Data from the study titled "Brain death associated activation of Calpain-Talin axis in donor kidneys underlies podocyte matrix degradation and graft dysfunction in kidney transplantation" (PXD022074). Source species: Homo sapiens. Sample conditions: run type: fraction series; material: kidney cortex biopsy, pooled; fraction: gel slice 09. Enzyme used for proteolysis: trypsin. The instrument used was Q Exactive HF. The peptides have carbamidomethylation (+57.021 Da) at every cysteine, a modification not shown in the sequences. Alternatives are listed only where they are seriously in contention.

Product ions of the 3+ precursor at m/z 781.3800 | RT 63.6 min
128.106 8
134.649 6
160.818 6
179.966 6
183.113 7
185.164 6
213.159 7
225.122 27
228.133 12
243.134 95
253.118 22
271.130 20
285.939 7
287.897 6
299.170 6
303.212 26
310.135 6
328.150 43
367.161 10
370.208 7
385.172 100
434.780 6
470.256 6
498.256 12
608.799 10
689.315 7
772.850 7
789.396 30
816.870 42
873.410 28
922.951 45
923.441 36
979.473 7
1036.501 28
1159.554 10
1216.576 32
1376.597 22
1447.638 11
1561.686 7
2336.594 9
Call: [+42.0106]-DLGGIVLANACGPCIGQWDRK
Confidence: 0.80
Next best: something else (prob. 0.20)
Neutral mass: 2341.118 Da
Peaks accounted for:
internal IV-CO	185.164
internal IV	213.159
internal LGG	228.133
a2	243.134
b2-H2O	253.118
b2	271.130
internal LAN	299.170
y2	303.212
b3-H2O	310.135
b3	328.150
b4-H2O	367.161
internal LANA	370.208
b4	385.172
a5	470.256
b5	498.256
y10²⁺	608.799
y13-NH3²⁺	772.850
y6	789.396
y14²⁺	816.870
y15²⁺	873.410
y16²⁺	922.951
y17²⁺	979.473
y19²⁺	1036.501
y9	1159.554
y10	1216.576
y11	1376.597
y12	1447.638
y13	1561.686